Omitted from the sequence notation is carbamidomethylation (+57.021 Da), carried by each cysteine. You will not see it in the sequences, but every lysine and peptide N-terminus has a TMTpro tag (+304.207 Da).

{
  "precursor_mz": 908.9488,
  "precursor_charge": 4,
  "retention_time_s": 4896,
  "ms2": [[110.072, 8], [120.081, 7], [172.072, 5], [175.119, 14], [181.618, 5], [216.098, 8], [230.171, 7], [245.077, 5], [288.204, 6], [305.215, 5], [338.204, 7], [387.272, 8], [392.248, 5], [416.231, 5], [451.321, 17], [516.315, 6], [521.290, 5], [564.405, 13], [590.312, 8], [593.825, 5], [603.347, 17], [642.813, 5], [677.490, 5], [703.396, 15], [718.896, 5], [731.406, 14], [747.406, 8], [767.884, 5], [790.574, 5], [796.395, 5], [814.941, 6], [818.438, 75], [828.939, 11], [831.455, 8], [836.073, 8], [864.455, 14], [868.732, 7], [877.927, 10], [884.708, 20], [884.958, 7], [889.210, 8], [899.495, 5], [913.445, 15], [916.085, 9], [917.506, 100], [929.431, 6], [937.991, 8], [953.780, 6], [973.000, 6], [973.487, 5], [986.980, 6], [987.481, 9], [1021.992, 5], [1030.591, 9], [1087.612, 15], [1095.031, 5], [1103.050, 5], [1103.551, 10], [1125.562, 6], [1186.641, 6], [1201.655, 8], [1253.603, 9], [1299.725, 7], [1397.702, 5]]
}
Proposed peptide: SES[+79.9663]LQQNLLHGYAFSQDENGIVSQSEVIR
ID confidence: very strong, 99%
Other candidates: none
Mods: phosphorylation on S3
Theoretical neutral mass: 3631.7480 Da
Mass error: +5.0 ppm
Share of listed intensity explained: 74%
Bonds covered: 20 of 28
Protein: Phospholipid-transporting ATPase IA (Atp8a1, P70704)
Residues: 1124-1152
Measured neutral mass: 3631.766 Da
Order not fixed by the main ion series: S3-Q5, Q6-L9, S15-E18
Fragment assignments:
mz,ion
110.07,imm. H
120.08,imm. F
172.07,int. NG
175.12,y1
216.10,int. SQ
245.08,int. DE
288.20,y2
305.22,tag ion
387.27,y3
392.25,b1
516.32,y4
521.29,b2
590.31,b3-H3PO4
603.35,y5
703.40,b4-H3PO4
718.90,b10-H3PO4++
731.41,y6
747.41,b11-H3PO4++
767.88,b10++
796.40,b11++
818.44,y7
828.94,b12-H3PO4++
831.46,b5-H3PO4
864.46,b13-H3PO4++
877.93,b12++
899.50,y8-H2O
913.45,b13++
917.51,y8
929.43,b5
937.99,b14-H3PO4++
986.98,b14++
987.48,b14++ M+1
1021.99,b15-NH3++
1030.59,y9
1087.61,y10
1103.05,b17-H3PO4++
1103.55,b17-H3PO4++ M+1
1186.64,b8-H3PO4
1201.66,y11
1299.73,b9-H3PO4
1397.70,b9

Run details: organism=Mus musculus. Experimental condition: strain: C57BL/6J; material: substantia nigra; extract: phosphopeptide enrichment (Fe-NTA); method: TMTpro multiplex, Orbitrap LC-MS/MS; mixed conditions: alpha-synuclein monomer or preformed fibril injection, normoxia (21% oxygen) or hypoxia (11% oxygen). The digesting enzyme was trypsin. Fragmentation was carried out by HCD.